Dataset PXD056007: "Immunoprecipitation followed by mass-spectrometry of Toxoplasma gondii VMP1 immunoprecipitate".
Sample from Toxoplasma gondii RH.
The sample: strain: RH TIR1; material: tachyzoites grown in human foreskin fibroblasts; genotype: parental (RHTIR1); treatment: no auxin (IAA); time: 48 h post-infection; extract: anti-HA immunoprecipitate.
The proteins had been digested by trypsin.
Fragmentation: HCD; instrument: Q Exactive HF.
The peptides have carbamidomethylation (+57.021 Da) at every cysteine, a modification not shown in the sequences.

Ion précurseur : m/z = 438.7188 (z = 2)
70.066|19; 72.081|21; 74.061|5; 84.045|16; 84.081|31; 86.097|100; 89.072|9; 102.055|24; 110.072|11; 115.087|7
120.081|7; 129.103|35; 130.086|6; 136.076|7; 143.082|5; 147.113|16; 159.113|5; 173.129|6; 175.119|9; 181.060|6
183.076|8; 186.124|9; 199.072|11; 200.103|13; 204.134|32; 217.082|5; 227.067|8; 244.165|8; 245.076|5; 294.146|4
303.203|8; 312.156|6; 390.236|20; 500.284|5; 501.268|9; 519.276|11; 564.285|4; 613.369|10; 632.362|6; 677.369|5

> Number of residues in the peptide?
8 residues in total.

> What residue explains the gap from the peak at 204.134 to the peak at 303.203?
The difference is 99.069, which corresponds to valine (V), residue mass 99.068.

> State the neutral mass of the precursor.
The m/z less the proton mass (1.00728), all multiplied by 2, is 875.423 Da.

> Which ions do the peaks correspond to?
72.081 (immonium V), 84.045 (immonium E-H2O), 84.081 (immonium K-NH3), 86.097 (immonium L/I), 102.055 (a1), 129.103 (y1-H2O), 130.086 (y1-NH3), 147.113 (y1), 186.124 (y2-H2O), 204.134 (y2), 217.082 (a2), 227.067 (b2-H2O), 245.076 (b2), 303.203 (y3), 390.236 (y4), 501.268 (y5-H2O), 519.276 (y5), 632.362 (y6)

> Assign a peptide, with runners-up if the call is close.
EDLESVGK
Confidence in the match: 0.99

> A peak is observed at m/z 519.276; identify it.
m/z 519.276 = y5; the last 5 residues (ESVGK), charge 1+.

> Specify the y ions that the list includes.
y1, y2, y3, y4, y5 and y6.

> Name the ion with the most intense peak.
m/z 86.097 is identified as immonium L/I, representing the immonium ion of leucine or isoleucine.